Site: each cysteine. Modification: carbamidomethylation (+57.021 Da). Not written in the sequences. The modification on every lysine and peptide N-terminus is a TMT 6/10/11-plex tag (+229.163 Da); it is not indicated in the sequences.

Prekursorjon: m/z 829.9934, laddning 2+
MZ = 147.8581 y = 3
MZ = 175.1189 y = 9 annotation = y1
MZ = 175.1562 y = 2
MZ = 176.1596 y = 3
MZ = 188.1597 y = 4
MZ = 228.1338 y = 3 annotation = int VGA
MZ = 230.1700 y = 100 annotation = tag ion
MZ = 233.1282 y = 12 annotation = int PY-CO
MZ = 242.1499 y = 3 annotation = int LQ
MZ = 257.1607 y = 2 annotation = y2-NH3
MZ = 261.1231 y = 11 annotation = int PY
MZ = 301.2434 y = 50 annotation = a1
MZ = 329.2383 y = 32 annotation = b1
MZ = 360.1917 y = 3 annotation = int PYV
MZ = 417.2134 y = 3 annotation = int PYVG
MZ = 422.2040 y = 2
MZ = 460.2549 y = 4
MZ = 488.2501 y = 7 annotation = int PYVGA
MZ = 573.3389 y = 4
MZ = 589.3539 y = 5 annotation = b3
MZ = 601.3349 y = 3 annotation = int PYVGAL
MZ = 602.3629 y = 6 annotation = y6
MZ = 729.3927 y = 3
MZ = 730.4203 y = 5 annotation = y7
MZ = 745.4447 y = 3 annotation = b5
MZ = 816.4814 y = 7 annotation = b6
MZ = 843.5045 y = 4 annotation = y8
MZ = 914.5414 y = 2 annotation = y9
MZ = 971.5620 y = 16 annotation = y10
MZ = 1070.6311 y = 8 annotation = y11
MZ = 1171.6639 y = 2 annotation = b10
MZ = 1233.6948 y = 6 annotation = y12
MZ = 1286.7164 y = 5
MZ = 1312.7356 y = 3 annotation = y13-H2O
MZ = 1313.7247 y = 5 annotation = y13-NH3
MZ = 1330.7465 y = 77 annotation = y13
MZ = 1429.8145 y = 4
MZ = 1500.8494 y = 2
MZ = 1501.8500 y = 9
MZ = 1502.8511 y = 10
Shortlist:
* VPYVGALQGGLTVR, probability 0.99
Calculated monoisotopic mass: 1657.9718 Da
Precursor mass error: +0.3 ppm
Explained intensity: 87%
Bonds covered: 10 of 13
From protein: Galectin-4 (Lgals4, Q8K419)
Residues whose order the peaks leave open: L11-V13

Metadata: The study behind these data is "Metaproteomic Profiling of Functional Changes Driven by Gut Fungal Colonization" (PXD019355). Organism of origin: Mus musculus. Conditions of this sample: material: jejunal tissue. Cleavage enzyme: trypsin. Instrument: Orbitrap Fusion Lumos, HCD.